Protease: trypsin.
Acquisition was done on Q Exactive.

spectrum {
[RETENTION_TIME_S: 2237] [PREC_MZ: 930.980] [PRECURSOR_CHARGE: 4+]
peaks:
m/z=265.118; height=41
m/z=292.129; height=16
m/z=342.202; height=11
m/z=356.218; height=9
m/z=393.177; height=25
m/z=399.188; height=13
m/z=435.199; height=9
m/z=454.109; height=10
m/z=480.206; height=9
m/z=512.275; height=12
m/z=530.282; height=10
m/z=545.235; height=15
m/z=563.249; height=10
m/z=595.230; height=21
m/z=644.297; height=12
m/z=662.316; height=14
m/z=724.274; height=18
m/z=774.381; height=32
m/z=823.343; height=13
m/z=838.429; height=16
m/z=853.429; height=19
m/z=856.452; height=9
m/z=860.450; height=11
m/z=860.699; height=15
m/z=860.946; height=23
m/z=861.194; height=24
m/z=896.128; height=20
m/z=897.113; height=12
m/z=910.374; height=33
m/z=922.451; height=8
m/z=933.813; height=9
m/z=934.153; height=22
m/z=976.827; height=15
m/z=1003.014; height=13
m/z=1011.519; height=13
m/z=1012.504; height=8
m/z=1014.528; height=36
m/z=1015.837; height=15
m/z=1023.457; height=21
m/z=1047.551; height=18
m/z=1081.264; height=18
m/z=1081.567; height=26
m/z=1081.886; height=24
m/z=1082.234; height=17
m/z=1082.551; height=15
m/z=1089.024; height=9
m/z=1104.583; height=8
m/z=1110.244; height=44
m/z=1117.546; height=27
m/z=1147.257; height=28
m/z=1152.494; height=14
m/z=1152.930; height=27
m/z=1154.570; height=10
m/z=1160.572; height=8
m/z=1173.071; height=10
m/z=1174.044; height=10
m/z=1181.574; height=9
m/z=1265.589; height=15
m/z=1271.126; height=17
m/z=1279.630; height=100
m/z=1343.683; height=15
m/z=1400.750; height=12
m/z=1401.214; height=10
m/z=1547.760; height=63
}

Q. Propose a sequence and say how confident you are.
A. TYQSTVLELKPVQGGDESIKPGKLELSVEC(cam)C(cam)QK
Chance of being right: 0.99
Close rivals: none in contention

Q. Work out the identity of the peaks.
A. 265.118 (b2); 292.129 (int. YQ); 342.202 (int. VLE); 356.218 (int. LEL); 393.177 (b3); 435.199 (y3); 480.206 (b4); 563.249 (b5-18); 595.230 (y4); 662.316 (b6-18); 724.274 (y5); 774.381 (y13^2); 823.343 (y6); 838.429 (y14^2); 853.429 (y23^3); 896.128 (y24^3); 910.374 (y7); 922.451 (b8); 933.813 (y25^3); 934.153 (y25^3 isotope); 976.827 (y26^3); 1003.014 (y17^2); 1014.528 (y27^3); 1023.457 (y8); 1047.551 (y28^3); 1089.024 (y19^2); 1110.244 (y30^3); 1117.546 (y20^2); 1152.494 (y9); 1152.930 (y31^3); 1173.071 (y21-17^2); 1181.574 (y21^2); 1265.589 (y10); 1271.126 (y23-17^2); 1279.630 (y23^2); 1343.683 (y24^2); 1547.760 (y13)

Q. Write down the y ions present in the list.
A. y3, y4, y5, y6, y7, y8, y9, y10, y13, y14, y17, y19, y20, y21, y23, y24, y25, y26, y27, y28, y30 and y31.

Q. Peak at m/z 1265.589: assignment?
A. m/z 1265.589 is identified as y10, representing the last 10 residues (LELSVECCQK), charge 1+.

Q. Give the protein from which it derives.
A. Uncharacterized protein (TGGT1_263850, S7UXI4), residues 162 to 194.